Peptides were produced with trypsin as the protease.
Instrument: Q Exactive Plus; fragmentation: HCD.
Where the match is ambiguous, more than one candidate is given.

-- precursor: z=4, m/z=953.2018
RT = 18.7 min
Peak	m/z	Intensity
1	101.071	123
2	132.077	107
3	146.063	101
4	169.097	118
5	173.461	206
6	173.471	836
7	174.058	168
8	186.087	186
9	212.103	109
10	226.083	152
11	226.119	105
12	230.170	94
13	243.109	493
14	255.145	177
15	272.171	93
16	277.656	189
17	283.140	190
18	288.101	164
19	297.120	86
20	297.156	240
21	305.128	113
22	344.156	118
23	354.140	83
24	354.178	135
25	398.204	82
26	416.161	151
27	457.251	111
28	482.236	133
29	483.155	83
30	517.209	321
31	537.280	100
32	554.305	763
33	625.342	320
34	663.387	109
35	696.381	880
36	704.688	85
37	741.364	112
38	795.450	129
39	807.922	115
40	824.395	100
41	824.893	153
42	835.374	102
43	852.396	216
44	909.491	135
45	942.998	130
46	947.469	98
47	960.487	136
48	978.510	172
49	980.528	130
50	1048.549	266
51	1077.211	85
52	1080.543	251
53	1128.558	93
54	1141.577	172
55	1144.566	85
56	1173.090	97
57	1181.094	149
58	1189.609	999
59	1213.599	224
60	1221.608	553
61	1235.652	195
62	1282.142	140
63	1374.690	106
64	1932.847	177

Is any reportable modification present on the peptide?
Yes, the peptide bears acetylation on the N-terminus and oxidation on M18.

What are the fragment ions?
272.171 y2 +PR | 457.251 y5 +GGA | 554.305 y6 +P | 277.656 y6++ | 625.342 y7 +A | 696.381 y8 +A | 795.450 y9 +V | 909.491 y10 +N | 980.528 y11 +A | 1235.652 y14 +PSA | 807.922 y18++ | 942.998 y20++ +NR | 978.510 y21++ +A | 1080.543 y23++ +GM[Oxidation] | 1144.566 y24++ +Q | 1173.090 y25++ +G | 1221.608 y26++ +P | 174.058 b1 +[Acetyl]-M | 288.101 b2 +N | 416.161 b3 +Q | 517.209 b4 +T | 255.145 y2-NH3 | 537.280 y6-NH3 | 1048.549 y23-CH4SO++ | 1189.609 y26-CH4SO++ | 146.063 a1 | 169.097 internal PA | 186.087 internal QG | 212.103 internal PN | 226.119 internal QP | 243.109 internal NQ | 283.140 internal GQP | 297.156 internal PAQ | 344.156 internal NQT | 354.178 internal PAQG | 398.204 internal QTPA | 482.236 internal PAQGQ | 101.071 immonium Q

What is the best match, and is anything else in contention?
[Acetyl]-MNQTPAQGQGQGQPGQGM[Oxidation]ANRPPNAPSAANVAAPGGAPR (99%)

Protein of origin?
Transcription initiation factor TFIID subunit 12 domain-containing protein (CTHT_0016500, G0S2A1, Chaetomium thermophilum), residues 1 to 39.